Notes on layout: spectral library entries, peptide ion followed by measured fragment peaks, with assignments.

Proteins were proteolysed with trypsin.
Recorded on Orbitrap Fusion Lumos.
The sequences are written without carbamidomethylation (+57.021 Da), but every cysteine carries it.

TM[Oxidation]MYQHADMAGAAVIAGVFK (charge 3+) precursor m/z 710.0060
<1374.667, 17>|<1325.499, 6>|<1290.612, 9>|<1253.469, 25> b11|<1249.652, 6> y13
<1235.528, 10>|<1234.547, 12>|<1228.574, 7>|<1113.547, 12>|<1086.561, 9>
<1079.476, 8>|<1049.417, 16>|<1040.454, 8>|<1039.437, 23>|<1003.595, 13> y11
<1002.493, 6>|<1000.461, 14>|<994.375, 77> b8|<991.489, 9>|<990.472, 9>
<973.459, 14>|<971.478, 6>|<939.532, 8>|<932.552, 40> y10|<930.372, 21> b8-CH4SO
<922.415, 7>|<918.436, 7>|<909.485, 100>|<908.483, 31>|<907.488, 7>
<888.370, 7>|<878.442, 6>|<877.331, 6>|<875.538, 7> y9|<865.439, 7>
<862.416, 6>|<857.444, 6>|<827.365, 6>|<804.493, 35> y8|<786.390, 7>
<781.396, 24>|<780.389, 11>|<779.372, 11>|<771.365, 7>|<748.335, 9>
<746.291, 31>|<733.459, 29> y7|<728.406, 7>|<700.862, 11>|<698.282, 6> b13++
<687.338, 9>|<682.383, 7>|<655.317, 11>|<654.264, 9>|<645.824, 7>
<634.390, 58> y6|<631.266, 6>|<618.235, 7> b11-H2O++|<615.260, 9>|<560.227, 10> internal-MYQH
<531.229, 8>|<524.279, 8>|<521.307, 50> y5|<520.228, 6>|<515.278, 8>
<510.251, 14>|<482.257, 18>|<481.257, 11>|<450.270, 30> y4|<446.224, 18>
<439.253, 6>|<399.197, 6>|<393.250, 6> y3|<391.196, 6>|<341.219, 7> internal-VIAG
<326.172, 9>|<324.132, 7> internal-HAD|<305.182, 11>|<299.172, 7> internal-GAAV|<294.181, 47> y2
<276.170, 6> y2-H2O|<261.156, 10> y5++|<249.090, 22> b2|<242.150, 10> internal-AAV|<234.123, 6>
<228.133, 10> internal-AGV|<214.053, 18>|<213.160, 7>|<211.144, 12>|<205.100, 8>
<204.134, 13>|<185.164, 10>|<185.128, 7>|<185.091, 12> b2-CH4SO|<183.148, 16>
<178.245, 7>|<175.119, 7>|<159.092, 6>|<157.133, 9>|<157.094, 11>
Chance of being right: 95%